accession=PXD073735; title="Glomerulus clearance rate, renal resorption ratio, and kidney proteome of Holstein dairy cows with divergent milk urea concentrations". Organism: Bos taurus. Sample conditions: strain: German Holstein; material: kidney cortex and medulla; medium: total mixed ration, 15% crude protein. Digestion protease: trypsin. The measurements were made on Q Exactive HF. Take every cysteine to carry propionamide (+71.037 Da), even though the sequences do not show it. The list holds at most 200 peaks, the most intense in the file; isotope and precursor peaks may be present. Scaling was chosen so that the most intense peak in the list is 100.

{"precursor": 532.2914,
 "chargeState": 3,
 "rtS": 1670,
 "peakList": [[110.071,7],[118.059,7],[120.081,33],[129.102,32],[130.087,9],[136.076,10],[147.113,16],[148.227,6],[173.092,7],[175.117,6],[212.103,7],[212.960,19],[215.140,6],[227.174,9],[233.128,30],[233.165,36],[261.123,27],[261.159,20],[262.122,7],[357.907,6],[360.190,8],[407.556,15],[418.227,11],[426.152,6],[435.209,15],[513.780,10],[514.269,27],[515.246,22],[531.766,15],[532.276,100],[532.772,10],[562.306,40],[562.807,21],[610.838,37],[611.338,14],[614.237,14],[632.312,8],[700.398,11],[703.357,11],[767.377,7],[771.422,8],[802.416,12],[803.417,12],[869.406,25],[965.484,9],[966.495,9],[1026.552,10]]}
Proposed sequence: LFNPPPASAPGKPSSK (very strong)
Mods: none | Chemical formula: C73H115N19O21 | Calculated monoisotopic mass: 1593.8515 Da | Matched intensity: 40% | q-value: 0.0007 | Source protein: Transmembrane anterior posterior transformation 1 (TAPT1, F1MN55) | Residues the ladder does not order: L1-F2, P6-A9, P10-K12, P13-S15
Fragment annotation: immonium F (120.081); y1-H2O (129.102); y1-NH3 (130.087); y1 (147.113); a2 (233.165); b2 (261.159); y13+++ (407.556); y4 (418.227); y11++ (513.780); y12++ (562.306); y12++ iso1 (562.807); y13++ (610.838); y13++ iso1 (611.338); y7 (700.398); y11 (1026.552)